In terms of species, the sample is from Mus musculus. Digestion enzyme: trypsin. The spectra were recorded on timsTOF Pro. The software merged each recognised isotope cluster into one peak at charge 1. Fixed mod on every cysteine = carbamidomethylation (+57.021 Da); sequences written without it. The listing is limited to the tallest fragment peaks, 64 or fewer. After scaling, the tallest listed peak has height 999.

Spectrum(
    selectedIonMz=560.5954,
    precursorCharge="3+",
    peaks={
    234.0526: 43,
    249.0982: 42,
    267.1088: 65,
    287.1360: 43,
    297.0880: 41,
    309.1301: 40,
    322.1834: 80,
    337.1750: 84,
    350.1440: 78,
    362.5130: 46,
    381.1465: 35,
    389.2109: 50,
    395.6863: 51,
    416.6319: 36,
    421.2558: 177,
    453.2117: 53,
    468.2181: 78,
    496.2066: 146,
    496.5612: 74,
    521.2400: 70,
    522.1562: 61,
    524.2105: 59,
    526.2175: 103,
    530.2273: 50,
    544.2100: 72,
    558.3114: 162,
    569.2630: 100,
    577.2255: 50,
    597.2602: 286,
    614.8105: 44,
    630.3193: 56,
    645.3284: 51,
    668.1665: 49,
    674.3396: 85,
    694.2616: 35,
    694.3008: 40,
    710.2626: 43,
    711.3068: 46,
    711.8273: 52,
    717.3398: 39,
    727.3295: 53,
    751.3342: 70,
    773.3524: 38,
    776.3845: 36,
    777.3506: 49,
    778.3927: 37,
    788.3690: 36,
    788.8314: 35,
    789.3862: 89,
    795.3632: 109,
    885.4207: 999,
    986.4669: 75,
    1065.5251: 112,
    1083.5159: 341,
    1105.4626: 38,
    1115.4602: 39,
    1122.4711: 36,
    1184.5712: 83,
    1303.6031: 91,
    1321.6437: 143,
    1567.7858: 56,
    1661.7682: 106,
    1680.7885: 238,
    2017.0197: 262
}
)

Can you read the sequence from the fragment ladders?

Since the precursor at m/z 560.5954 has charge 3+, its neutral mass is 1678.764 Da.

From the C-terminus, the y series, with water plus one proton (19.018) as its origin:
y2 322.1834: +303.1656 = tentatively F + R, order unknown
y3 421.2558: +99.0724 = V
y4 558.3114: +137.0556 = H
y6 788.3690: +230.0576 = a mass that would fit D + D
y7 885.4207: +97.0517 = P
y8 986.4669: +101.0462 = T
y9 1083.5159: +97.0490 = P
y10 1184.5712: +101.0553 = T
y11 1321.6437: +137.0725 = H
What remains between the final y ion and the whole peptide (MH+)? 358.13 = an unread stretch

b ions, from the N-terminus, starting at a proton (1.007):
b(n) 597.2602: +596.2529 = an unread stretch
b(n) 795.3632: +198.1030 = tentatively P + T, order unknown
b(n) 1122.4711: +327.1079 = an unread stretch

These steps get as far as [358.13 Da]HTPTP[230.0576 Da]HV[303.1656 Da], leaving the gaps open.

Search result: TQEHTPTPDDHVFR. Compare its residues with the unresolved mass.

358.13 Da is TQE, whose residues add up to 358.149.
230.0576 Da is DD, whose residues add up to 230.054.
303.1656 Da is FR, whose residues add up to 303.170.
Its calculated mass is 1678.770 Da, and the precursor gives 1678.764.

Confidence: near certain, 99%
Interpreted peaks: 885.4207 (y7); 1083.5159 (y9); 597.2602 (b5); 421.2558 (y3); 558.3114 (y4); 1321.6437 (y11); 795.3632 (b7); 526.2175 (internal PTPDD); 1303.6031 (y11-H2O); 337.1750 (y5^2); 1184.5712 (y10); 322.1834 (y2); 986.4669 (y8); 267.1088 (internal EH); 777.3506 (b7-H2O); 711.3068 (internal PDDHVF); 249.0982 (internal EH-H2O); 1122.4711 (b10); 788.3690 (y6)